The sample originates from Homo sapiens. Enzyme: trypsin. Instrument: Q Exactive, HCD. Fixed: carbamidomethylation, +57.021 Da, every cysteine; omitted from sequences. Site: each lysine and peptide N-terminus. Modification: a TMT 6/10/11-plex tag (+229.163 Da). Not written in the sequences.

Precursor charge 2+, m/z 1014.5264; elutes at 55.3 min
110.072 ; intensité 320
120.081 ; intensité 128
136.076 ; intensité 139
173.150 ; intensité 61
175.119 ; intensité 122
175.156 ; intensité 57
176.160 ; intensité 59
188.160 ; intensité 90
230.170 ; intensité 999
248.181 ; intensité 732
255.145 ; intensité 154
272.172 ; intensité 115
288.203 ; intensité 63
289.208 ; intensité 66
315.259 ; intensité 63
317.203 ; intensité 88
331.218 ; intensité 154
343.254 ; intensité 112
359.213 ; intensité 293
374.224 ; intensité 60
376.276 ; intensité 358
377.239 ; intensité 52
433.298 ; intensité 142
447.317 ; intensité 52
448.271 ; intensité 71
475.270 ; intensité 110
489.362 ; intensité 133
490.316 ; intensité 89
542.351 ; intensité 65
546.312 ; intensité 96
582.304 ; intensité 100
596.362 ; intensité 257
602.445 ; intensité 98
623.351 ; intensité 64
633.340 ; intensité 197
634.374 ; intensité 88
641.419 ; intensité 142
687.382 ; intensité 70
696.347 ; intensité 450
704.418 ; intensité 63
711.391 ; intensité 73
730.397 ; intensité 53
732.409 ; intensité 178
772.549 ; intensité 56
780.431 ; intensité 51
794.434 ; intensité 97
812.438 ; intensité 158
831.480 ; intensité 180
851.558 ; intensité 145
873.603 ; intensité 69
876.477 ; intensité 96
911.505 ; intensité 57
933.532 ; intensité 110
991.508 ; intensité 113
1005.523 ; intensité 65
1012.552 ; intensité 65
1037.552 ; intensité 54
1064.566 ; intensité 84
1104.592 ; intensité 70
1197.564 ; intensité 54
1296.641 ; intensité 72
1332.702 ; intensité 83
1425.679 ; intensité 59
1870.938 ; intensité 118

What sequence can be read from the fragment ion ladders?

The precursor m/z of 1014.5264 at charge 2+ translates to a neutral mass of 2027.038 Da.

y series read C-terminus first; origin at water plus a proton (19.018):
y1 175.119: +156.101 = R
y2 272.172: +97.053 = P
y4 582.304: +310.132 = a mass that would fit F + Y
y5 696.347: +114.043 = N
y? 1197.564: +501.217 = an unassigned stretch
y? 1296.641: +99.077 = V
Delta (MH+ - last y): 731.40 = an unassigned stretch

We read the b series from the N-terminus, starting from a proton (1.007):
b1 317.203: +316.196 = S with the terminal +229.16
b2 374.224: +57.021 = G
b3 475.270: +101.046 = T
b4 546.312: +71.042 = A
b5 633.340: +87.028 = S
b6 732.409: +99.069 = V
b7 831.480: +99.071 = V
b8 991.508: +160.028 = C(+57.02)
b9 1104.592: +113.084 = L/I
b11 1332.702: +228.110 = a mass that would fit D + L/I, or E + V, or M + P

So far the sequence reads SGTASVVCL<gap 228.110>N<gap 310.132>PR, with masses in place of the unread parts. I and L are not distinguished.

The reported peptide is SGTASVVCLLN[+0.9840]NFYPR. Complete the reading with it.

LN[+0.9840] weighs 228.111, for the gap of 228.110.
FY weighs 310.132, for the gap of 310.132.
Its calculated mass is 2027.035 Da, and the precursor gives 2027.038.

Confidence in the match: firm, 99%
Fragment annotation: Imm-F 120.08 | Imm-Y 136.08 | y1 175.12 | intact tag 230.17 | y2-NH3 255.15 | y2 272.17 | a1 289.21 | b1 317.20 | b2 374.22 | b3 475.27 | b4 546.31 | y4 582.30 | b5 633.34 | y5 696.35 | a6 704.42 | b6 732.41 | b7 831.48 | b8 991.51 | p-H2O^2+ 1005.52 | b9 1104.59 | y9 1197.56 | y10 1296.64 | b11 1332.70